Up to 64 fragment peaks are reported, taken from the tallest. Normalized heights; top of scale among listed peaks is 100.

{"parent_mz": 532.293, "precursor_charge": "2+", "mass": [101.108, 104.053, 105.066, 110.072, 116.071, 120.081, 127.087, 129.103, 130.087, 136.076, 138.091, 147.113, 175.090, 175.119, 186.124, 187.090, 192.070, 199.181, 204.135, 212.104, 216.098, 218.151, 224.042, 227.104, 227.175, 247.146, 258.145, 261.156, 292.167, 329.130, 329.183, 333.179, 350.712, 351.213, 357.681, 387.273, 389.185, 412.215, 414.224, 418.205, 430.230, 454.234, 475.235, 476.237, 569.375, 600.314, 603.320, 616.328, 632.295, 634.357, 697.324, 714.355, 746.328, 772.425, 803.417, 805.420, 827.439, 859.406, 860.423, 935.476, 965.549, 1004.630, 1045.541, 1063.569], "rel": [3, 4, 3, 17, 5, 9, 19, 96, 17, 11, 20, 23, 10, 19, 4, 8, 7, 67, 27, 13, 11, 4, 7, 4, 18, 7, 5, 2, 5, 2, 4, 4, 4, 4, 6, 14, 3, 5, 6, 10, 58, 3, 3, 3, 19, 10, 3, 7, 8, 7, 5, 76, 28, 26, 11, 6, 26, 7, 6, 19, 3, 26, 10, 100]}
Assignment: KYGVSVPEGK
Assignment confidence: 99%
Next best: none
PTMs: none
Chemical formula: C48H78N12O15
Monoisotopic mass: 1062.5710 Da
Share of listed intensity explained: 32%
Cleavages seen: 7 of 9
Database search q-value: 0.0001
Protein match: Succinate--CoA ligase [ADP-forming] subunit beta (sucC, P80886)
Neutral mass: 1062.571 Da
Order not shown by the fragments: G3-V4, S5-V6
Peaks accounted for: a1 101.108, y1-H2O 129.103, y1-NH3 130.087, immonium Y 136.076, y1 147.113, y2-H2O 186.124, y2 204.135, b2 292.167, y3 333.179, y4-H2O 412.215, y4 430.230, y6 616.328, b6 634.357, y8 772.425, y9 935.476

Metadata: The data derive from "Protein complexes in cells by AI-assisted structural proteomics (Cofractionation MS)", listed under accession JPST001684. Origin (species): Bacillus subtilis subsp. subtilis str. 168. Experimental condition: strain: 168. The digesting enzyme was trypsin. The mass spectrometer used for acquisition was Q Exactive.